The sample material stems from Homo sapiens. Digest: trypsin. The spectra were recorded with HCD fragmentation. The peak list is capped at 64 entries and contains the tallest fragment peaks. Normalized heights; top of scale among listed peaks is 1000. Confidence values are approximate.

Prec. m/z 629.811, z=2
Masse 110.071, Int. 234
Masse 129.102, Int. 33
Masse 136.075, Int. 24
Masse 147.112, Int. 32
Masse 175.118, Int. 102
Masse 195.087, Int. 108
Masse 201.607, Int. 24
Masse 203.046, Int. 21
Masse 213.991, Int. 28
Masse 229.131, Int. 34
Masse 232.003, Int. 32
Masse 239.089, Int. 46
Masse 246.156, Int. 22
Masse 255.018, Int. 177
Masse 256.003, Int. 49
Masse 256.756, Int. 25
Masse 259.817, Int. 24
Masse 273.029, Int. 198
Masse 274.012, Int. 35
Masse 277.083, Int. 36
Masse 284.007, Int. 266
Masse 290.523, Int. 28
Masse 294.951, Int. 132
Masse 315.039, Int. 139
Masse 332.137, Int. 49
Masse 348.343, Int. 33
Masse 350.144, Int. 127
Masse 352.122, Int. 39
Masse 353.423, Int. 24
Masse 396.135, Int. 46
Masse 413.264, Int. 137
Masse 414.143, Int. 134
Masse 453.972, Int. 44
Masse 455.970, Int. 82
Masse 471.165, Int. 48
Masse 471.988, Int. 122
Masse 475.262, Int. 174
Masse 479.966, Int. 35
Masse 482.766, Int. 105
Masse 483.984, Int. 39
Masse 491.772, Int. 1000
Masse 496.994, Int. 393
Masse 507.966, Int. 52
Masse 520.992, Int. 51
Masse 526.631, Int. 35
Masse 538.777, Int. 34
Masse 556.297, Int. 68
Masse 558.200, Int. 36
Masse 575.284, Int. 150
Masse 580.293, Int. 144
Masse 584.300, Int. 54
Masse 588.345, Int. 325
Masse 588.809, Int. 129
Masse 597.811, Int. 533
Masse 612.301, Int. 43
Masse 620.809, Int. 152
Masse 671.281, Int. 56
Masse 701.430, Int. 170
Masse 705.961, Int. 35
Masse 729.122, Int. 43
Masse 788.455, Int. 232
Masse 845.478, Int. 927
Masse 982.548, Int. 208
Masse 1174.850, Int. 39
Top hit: M(+15.99)EHGSIITQAR, probability 0.99
Molecular formula: C51H87N17O18S; Share of listed intensity explained: 61%; Bond coverage: 9 of 10; From protein: Carboxy-terminal domain RNA polymerase II polypeptide A small phosphatase 2 (CTDSP2, O14595); Species: Homo sapiens; Observed mass: 1257.607 Da
Fragment annotation:
Masse 110.071, Int. 234 = imm(H)
Masse 129.102, Int. 33 = n/a
Masse 136.075, Int. 24 = n/a
Masse 147.112, Int. 32 = n/a
Masse 175.118, Int. 102 = y(1)
Masse 195.087, Int. 108 = int(HG)
Masse 201.607, Int. 24 = n/a
Masse 203.046, Int. 21 = n/a
Masse 213.991, Int. 28 = n/a
Masse 229.131, Int. 34 = y(2)-NH3
Masse 232.003, Int. 32 = n/a
Masse 239.089, Int. 46 = n/a
Masse 246.156, Int. 22 = y(2)
Masse 255.018, Int. 177 = n/a
Masse 256.003, Int. 49 = n/a
Masse 256.756, Int. 25 = n/a
Masse 259.817, Int. 24 = n/a
Masse 273.029, Int. 198 = n/a
Masse 274.012, Int. 35 = n/a
Masse 277.083, Int. 36 = b(2)
Masse 284.007, Int. 266 = n/a
Masse 290.523, Int. 28 = n/a
Masse 294.951, Int. 132 = n/a
Masse 315.039, Int. 139 = n/a
Masse 332.137, Int. 49 = n/a
Masse 348.343, Int. 33 = n/a
Masse 350.144, Int. 127 = b(3)-CH4SO
Masse 352.122, Int. 39 = n/a
Masse 353.423, Int. 24 = n/a
Masse 396.135, Int. 46 = b(3)-H2O
Masse 413.264, Int. 137 = n/a
Masse 414.143, Int. 134 = b(3)
Masse 453.972, Int. 44 = n/a
Masse 455.970, Int. 82 = n/a
Masse 471.165, Int. 48 = b(4)
Masse 471.988, Int. 122 = n/a
Masse 475.262, Int. 174 = y(4)
Masse 479.966, Int. 35 = n/a
Masse 482.766, Int. 105 = y(9)-H2O++
Masse 483.984, Int. 39 = n/a
Masse 491.772, Int. 1000 = y(9)++
Masse 496.994, Int. 393 = n/a
Masse 507.966, Int. 52 = n/a
Masse 520.992, Int. 51 = n/a
Masse 526.631, Int. 35 = n/a
Masse 538.777, Int. 34 = n/a
Masse 556.297, Int. 68 = y(10)++
Masse 558.200, Int. 36 = b(5)
Masse 575.284, Int. 150 = n/a
Masse 580.293, Int. 144 = n/a
Masse 584.300, Int. 54 = n/a
Masse 588.345, Int. 325 = y(5)
Masse 588.809, Int. 129 = n/a
Masse 597.811, Int. 533 = precursor-CH4SO++
Masse 612.301, Int. 43 = n/a
Masse 620.809, Int. 152 = precursor-H2O++
Masse 671.281, Int. 56 = b(6)
Masse 701.430, Int. 170 = y(6)
Masse 705.961, Int. 35 = n/a
Masse 729.122, Int. 43 = n/a
Masse 788.455, Int. 232 = y(7)
Masse 845.478, Int. 927 = y(8)
Masse 982.548, Int. 208 = y(9)
Masse 1174.850, Int. 39 = n/a